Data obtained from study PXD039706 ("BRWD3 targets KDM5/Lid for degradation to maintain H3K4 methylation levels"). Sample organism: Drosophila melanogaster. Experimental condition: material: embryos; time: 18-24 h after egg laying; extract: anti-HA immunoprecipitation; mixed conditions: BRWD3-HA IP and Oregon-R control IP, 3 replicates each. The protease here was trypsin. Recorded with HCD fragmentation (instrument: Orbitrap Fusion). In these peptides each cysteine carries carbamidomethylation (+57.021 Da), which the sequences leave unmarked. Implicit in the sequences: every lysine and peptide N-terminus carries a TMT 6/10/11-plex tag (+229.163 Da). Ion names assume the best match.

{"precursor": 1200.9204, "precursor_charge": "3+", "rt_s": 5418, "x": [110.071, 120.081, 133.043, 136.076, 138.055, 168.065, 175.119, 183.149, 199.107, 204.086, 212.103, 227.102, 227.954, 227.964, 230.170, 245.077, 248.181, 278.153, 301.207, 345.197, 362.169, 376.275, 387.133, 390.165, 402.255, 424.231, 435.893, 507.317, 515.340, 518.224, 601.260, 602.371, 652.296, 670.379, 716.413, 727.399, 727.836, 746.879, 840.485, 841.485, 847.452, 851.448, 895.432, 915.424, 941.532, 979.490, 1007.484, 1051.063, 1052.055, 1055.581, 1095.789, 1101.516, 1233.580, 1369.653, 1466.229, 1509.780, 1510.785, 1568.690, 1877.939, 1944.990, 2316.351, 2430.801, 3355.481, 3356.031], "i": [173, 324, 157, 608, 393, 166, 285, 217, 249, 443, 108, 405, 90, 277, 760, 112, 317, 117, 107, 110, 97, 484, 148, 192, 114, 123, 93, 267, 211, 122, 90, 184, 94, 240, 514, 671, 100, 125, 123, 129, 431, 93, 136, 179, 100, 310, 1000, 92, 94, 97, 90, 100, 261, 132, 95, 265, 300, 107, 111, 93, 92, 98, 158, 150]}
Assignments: 120.081 [imm(F)] | 133.043 [imm(C(cam))] | 136.076 [imm(Y)] | 199.107 [int PE-CO] | 227.102 [int PE] | 230.170 [whole tag] | 245.077 [int DE] | 301.207 [b1] | 376.275 [y1] | 387.133 [int CPE] | 390.165 [int PEY] | 402.255 [b2] | 507.317 [y2] | 515.340 [b3] | 518.224 [int PEYGA] | 602.371 [b4] | 670.379 [y3] | 716.413 [b5] | 727.399 [y4] | 746.879 [y11-NH3^2+] | 840.485 [y5] | 841.485 [y5 M+1] | 847.452 [b6] | 941.532 [y6] | 979.490 [y15-H2O^2+] | 1007.484 [b7] | 1055.581 [y7] | 1233.580 [b9] | 1509.780 [y11] | 1510.785 [y11 M+1]
Peptide: ATISNMCPEYGATVGYFPIDENTLGYMK (firm)
Elemental formula: C155[13C]8H248N34[15N]2O49S3; Calculated mass: 3599.7392 Da; Precursor error: +0.0 ppm; Explained intensity: 64%; Backbone bonds with an ion: 16 of 27; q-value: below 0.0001; Neutral mass: 3599.739 Da; Residues the ladder does not order: P8-E9, Y10-F17, P18-E21